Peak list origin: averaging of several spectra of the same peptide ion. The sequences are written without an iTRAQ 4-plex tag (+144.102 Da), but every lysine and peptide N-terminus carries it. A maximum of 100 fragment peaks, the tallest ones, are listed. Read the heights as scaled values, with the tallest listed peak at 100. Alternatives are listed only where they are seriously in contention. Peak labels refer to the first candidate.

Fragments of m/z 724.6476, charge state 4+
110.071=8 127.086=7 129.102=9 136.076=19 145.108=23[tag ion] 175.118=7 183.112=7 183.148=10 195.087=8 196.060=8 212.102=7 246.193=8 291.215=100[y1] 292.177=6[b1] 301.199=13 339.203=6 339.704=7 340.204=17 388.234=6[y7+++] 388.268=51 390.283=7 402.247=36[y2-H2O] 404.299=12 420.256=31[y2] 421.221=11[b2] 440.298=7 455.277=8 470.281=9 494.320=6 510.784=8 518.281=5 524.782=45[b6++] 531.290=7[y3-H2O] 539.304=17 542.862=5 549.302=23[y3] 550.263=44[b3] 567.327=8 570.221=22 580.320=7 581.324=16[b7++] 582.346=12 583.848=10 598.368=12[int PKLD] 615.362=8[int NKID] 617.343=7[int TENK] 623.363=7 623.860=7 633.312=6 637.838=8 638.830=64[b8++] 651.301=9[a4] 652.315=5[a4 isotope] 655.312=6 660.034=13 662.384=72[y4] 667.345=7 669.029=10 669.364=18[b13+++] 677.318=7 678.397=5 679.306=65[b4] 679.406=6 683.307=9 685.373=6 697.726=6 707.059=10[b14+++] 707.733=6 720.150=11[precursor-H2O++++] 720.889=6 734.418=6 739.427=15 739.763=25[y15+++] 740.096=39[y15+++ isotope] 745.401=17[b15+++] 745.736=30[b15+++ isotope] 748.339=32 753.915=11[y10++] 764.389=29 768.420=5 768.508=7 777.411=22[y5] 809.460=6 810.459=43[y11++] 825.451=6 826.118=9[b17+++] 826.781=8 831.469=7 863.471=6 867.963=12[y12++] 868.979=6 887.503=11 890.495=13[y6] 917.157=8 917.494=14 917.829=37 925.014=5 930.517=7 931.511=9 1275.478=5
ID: FEEEPKLDLTENKIDIEEK
Certainty: confident
Calculated mass: 2894.5612 Da | Bond coverage: 15 of 18

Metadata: Sample source (organism): Plasmodium falciparum. The peptide ions were fragmented by HCD.